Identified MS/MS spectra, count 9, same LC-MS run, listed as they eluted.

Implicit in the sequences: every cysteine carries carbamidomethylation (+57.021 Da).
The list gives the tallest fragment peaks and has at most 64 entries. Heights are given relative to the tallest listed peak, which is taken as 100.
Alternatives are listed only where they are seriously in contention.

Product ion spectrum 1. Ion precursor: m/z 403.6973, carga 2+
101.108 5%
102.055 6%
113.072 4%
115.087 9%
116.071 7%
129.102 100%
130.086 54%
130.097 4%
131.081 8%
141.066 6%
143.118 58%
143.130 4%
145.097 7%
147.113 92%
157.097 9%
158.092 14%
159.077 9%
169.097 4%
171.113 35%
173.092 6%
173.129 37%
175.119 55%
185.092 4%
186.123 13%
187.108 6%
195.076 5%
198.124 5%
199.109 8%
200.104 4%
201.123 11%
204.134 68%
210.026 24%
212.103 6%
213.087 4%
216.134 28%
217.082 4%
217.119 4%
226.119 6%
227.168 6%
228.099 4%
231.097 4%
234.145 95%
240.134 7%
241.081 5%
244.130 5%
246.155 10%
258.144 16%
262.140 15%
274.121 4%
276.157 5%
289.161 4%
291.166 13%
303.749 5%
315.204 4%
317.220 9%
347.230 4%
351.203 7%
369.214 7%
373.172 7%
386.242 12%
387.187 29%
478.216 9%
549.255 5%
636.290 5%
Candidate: VASASEDK
Conf.: almost certain, 99%
Theoretical neutral mass: 805.3818 Da; Bonds covered: 5 of 7; Protein: Uncharacterized protein (Ski8, Q9XZ19)
Fragment annotation:
147.11 → y1
262.14 → y2
478.22 → y4
549.26 → y5
636.29 → y6
171.11 → b2
258.14 → b3
129.10 → y1-H2O
130.09 → y1-NH3
244.13 → y2-H2O
373.17 → y3-H2O
231.10 → y4-NH3++
240.13 → b3-H2O
143.12 → a2
101.11 → immonium K
102.06 → immonium E

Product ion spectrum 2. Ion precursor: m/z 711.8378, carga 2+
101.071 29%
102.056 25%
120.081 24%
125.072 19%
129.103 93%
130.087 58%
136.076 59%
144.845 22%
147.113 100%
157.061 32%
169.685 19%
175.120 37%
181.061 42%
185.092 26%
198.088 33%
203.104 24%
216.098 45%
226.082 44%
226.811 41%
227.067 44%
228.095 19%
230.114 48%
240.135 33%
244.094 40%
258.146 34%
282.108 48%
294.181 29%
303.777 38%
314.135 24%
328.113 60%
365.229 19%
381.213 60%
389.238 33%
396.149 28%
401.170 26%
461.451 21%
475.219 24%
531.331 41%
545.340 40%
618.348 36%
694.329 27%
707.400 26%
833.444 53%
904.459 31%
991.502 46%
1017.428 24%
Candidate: QDTSSASQTQLEK
Conf.: almost certain, 99%
Theoretical neutral mass: 1421.6634 Da; Bonds covered: 7 of 12; Protein: Pseudouridylate synthase 7 homolog (Pus7, Q9VSK9)
Fragment annotation:
147.11 → y1
389.24 → y3
618.35 → y5
833.44 → y7
904.46 → y8
991.50 → y9
244.09 → b2
129.10 → y1-H2O
130.09 → y1-NH3
258.15 → y2-H2O
226.08 → b2-H2O
227.07 → b2-NH3
328.11 → b3-NH3
1017.43 → b10-NH3
101.07 → a1
216.10 → a2
102.06 → immonium E

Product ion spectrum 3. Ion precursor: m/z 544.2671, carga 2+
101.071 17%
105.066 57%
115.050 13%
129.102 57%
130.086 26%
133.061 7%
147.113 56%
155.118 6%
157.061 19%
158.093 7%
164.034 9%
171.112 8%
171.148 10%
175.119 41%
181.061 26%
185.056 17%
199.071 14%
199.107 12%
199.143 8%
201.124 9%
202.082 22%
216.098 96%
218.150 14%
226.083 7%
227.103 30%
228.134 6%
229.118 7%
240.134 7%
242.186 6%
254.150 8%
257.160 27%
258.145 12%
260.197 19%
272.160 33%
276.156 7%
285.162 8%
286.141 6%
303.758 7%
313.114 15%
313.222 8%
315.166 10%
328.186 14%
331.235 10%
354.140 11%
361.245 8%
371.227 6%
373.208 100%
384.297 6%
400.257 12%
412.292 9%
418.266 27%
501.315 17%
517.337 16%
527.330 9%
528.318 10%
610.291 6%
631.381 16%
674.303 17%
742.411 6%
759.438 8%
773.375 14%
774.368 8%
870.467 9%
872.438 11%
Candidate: SQVVEGDPEK
Conf.: almost certain, 99%
Theoretical neutral mass: 1086.5193 Da; Bonds covered: 6 of 9
Fragment annotation:
147.11 → y1
276.16 → y2
373.21 → y3
674.30 → y6
773.38 → y7
872.44 → y8
216.10 → b2
315.17 → b3
129.10 → y1-H2O
130.09 → y1-NH3
258.15 → y2-H2O
199.07 → b2-NH3
286.14 → VEG internal
328.19 → VVE internal
101.07 → immonium Q
Likely also present: SNQQNVGTIK/2 at m/z 544.79, with b2 202.08, y2 260.20, y3 361.25, y4 418.27, y5 517.34, y6 631.38, y7 759.44

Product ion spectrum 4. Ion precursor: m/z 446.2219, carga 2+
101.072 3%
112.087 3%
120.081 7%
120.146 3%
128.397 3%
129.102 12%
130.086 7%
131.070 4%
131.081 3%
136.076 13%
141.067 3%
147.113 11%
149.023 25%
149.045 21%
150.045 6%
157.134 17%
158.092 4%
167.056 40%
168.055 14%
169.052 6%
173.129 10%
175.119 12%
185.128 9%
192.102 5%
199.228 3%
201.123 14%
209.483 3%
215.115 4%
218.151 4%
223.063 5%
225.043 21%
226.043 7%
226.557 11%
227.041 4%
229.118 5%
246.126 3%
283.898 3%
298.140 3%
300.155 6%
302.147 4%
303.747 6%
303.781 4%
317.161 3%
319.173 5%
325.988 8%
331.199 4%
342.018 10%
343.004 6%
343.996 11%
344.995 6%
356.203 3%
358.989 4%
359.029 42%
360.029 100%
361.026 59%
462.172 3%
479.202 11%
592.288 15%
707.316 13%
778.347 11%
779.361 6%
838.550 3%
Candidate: LADLCSGR
Conf.: almost certain, 99%
Theoretical neutral mass: 890.4280 Da; Bonds covered: 6 of 7
Fragment annotation:
175.12 → y1
319.17 → y3
479.20 → y4
592.29 → y5
707.32 → y6
778.35 → y7
185.13 → b2
300.16 → b3
158.09 → y1-NH3
215.12 → y2-NH3
302.15 → y3-NH3
462.17 → y4-NH3
157.13 → a2
112.09 → immonium R-NH3

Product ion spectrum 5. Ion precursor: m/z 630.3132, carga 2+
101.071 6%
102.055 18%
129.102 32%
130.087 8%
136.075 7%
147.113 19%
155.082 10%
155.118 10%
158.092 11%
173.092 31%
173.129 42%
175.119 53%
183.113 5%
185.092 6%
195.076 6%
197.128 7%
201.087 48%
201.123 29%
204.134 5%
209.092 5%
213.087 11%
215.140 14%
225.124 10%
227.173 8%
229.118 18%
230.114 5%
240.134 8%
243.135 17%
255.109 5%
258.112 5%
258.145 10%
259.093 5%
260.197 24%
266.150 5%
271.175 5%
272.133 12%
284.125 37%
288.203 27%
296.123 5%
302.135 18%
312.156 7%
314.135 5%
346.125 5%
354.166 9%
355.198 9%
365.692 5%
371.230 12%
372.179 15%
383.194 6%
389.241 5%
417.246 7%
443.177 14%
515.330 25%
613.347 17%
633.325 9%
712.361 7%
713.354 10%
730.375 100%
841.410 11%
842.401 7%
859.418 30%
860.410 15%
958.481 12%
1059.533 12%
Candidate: AETVEPSEEIR
Conf.: highly likely, 90%
Theoretical neutral mass: 1258.6041 Da; Bonds covered: 8 of 10; Protein: Dynein axonemal assembly factor 5 (Dnaaf5, Q8INF7)
Fragment annotation:
175.12 → y1
288.20 → y2
417.25 → y3
633.33 → y5
730.38 → y6
365.69 → y6++
859.42 → y7
958.48 → y8
1059.53 → y9
201.09 → b2
302.14 → b3
158.09 → y1-NH3
271.18 → y2-NH3
712.36 → y6-H2O
713.35 → y6-NH3
841.41 → y7-H2O
284.13 → b3-H2O
383.19 → b4-H2O
173.09 → a2
173.13 → TV-CO internal
183.11 → TV-H2O internal
185.09 → PS internal
201.12 → TV internal
215.14 → EI-CO internal
225.12 → EI-H2O internal
229.12 → VE internal
243.14 → EI internal
259.09 → EE internal
296.12 → EPS-H2O internal
314.14 → EPS internal
346.13 → SEE internal
354.17 → EEI-H2O internal
372.18 → EEI internal
443.18 → EPSE internal
102.06 → immonium E

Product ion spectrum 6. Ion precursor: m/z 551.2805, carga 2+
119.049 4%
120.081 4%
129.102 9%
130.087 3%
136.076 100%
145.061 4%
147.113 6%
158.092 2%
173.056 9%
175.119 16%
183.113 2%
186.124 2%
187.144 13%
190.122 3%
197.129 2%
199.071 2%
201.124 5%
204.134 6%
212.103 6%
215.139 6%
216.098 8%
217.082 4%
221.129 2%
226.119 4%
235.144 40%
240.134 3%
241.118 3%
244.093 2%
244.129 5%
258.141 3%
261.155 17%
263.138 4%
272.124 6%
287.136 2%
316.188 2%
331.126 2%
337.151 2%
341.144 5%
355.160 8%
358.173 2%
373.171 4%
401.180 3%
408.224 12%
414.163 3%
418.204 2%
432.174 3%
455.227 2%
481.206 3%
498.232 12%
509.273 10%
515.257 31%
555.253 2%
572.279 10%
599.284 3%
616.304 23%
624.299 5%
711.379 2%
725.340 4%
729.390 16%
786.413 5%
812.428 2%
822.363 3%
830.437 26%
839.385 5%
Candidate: DGVTLTPNER
Conf.: almost certain, 99%
Theoretical neutral mass: 1100.5462 Da; Bonds covered: 7 of 9; Protein: Protein Obscurin (Obsc, A8DYP0)
Fragment annotation:
175.12 → y1
418.20 → y3
515.26 → y4
616.30 → y5
729.39 → y6
830.44 → y7
173.06 → b2
272.12 → b3
373.17 → b4
158.09 → y1-NH3
287.14 → y2-NH3
401.18 → y3-NH3
498.23 → y4-NH3
599.28 → y5-NH3
711.38 → y6-H2O
812.43 → y7-H2O
355.16 → b4-H2O
145.06 → a2
244.13 → a3
316.19 → TLT internal
341.14 → PNE internal

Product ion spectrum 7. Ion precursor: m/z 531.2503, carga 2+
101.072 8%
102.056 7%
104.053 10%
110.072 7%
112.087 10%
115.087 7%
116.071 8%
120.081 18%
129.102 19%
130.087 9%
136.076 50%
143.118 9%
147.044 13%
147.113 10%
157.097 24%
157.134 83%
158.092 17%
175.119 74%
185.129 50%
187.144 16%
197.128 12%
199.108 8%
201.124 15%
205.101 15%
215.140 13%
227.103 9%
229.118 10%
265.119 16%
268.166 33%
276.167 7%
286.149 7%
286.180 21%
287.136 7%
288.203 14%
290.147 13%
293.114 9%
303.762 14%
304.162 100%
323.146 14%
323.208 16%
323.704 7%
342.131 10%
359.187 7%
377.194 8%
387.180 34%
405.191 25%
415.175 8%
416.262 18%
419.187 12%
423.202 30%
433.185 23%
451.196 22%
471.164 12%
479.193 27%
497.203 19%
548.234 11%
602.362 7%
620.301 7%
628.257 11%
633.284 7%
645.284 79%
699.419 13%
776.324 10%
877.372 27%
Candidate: ALTMPEDER
Conf.: almost certain, 99%
Theoretical neutral mass: 1060.4859 Da; Bonds covered: 7 of 8; Protein: BcDNA.GH08860 (Tps1, Q9Y119)
Fragment annotation:
175.12 → y1
304.16 → y2
419.19 → y3
548.23 → y4
645.28 → y5
323.15 → y5++
776.32 → y6
877.37 → y7
185.13 → b2
286.18 → b3
158.09 → y1-NH3
286.15 → y2-H2O
287.14 → y2-NH3
628.26 → y5-NH3
268.17 → b3-H2O
157.13 → a2
187.14 → LT-CO internal
197.13 → LT-H2O internal
199.11 → PE-CO internal
215.14 → LT internal
227.10 → PE internal
342.13 → PED internal
102.06 → immonium E
104.05 → immonium M
112.09 → immonium R-NH3

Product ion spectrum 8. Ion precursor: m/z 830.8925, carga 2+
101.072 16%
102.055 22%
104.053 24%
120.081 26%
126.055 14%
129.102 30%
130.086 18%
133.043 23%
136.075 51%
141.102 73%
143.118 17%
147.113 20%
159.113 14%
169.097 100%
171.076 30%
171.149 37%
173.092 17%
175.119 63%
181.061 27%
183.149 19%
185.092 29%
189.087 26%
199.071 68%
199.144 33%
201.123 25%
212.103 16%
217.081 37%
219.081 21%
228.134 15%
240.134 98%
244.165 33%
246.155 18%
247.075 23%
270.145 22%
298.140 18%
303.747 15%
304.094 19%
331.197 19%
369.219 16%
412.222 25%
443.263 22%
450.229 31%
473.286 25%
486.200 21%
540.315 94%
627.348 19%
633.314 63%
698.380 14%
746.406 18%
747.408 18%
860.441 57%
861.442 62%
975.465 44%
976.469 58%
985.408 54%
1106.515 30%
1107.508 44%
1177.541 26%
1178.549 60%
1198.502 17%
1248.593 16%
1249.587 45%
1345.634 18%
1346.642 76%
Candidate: ESVPAAMDNICGAVAR
Conf.: almost certain, 99%
Theoretical neutral mass: 1659.7709 Da; Bonds covered: 12 of 15
Fragment annotation:
175.12 → y1
246.16 → y2
473.29 → y5
633.31 → y6
746.41 → y7
860.44 → y8
975.47 → y9
1106.52 → y10
1177.54 → y11
1248.59 → y12
1345.63 → y13
217.08 → b2
199.07 → b2-H2O
298.14 → b3-H2O
102.06 → a1
189.09 → a2
228.13 → GAV internal
240.13 → PAA internal
486.20 → PAAMD internal
104.05 → immonium M
133.04 → immonium C(cam)
861.44 → y8 isotope

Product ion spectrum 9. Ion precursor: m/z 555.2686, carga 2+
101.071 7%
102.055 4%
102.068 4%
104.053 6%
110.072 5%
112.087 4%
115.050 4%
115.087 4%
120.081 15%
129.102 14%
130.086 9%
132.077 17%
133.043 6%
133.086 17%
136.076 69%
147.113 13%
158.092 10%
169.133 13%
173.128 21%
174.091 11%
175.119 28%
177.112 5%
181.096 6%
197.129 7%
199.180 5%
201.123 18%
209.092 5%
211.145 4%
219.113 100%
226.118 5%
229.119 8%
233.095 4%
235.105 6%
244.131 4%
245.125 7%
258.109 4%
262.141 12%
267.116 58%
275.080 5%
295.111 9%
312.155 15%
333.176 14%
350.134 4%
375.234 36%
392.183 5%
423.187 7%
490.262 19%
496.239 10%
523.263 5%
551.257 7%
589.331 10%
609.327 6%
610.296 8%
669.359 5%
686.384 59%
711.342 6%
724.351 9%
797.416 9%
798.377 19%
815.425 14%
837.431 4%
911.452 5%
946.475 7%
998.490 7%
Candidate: YMEPVDLSR
Conf.: almost certain, 99%
Theoretical neutral mass: 1108.5223 Da; Bonds covered: 6 of 8
Fragment annotation:
175.12 → y1
375.23 → y3
490.26 → y4
589.33 → y5
686.38 → y6
815.43 → y7
295.11 → b2
158.09 → y1-NH3
245.13 → y2-NH3
669.36 → y6-NH3
797.42 → y7-H2O
267.12 → a2
169.13 → PV-CO internal
173.13 → LS-CO internal
197.13 → PV internal
201.12 → LS internal
229.12 → DL internal
312.16 → PVD internal
102.06 → immonium E
104.05 → immonium M
112.09 → immonium R-NH3
136.08 → immonium Y
Likely also present: NCLDLYADK/2 at m/z 556.26, with y1 147.11, y2 262.14, b2 275.08, y3 333.18, y4 496.24, y5 609.33, y6 724.35, y7 837.43

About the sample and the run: Taxon: Drosophila melanogaster. Experimental condition: extract: affinity pull-down. The protease here was trypsin. Peptides were fragmented with HCD and the spectra were recorded on Q Exactive.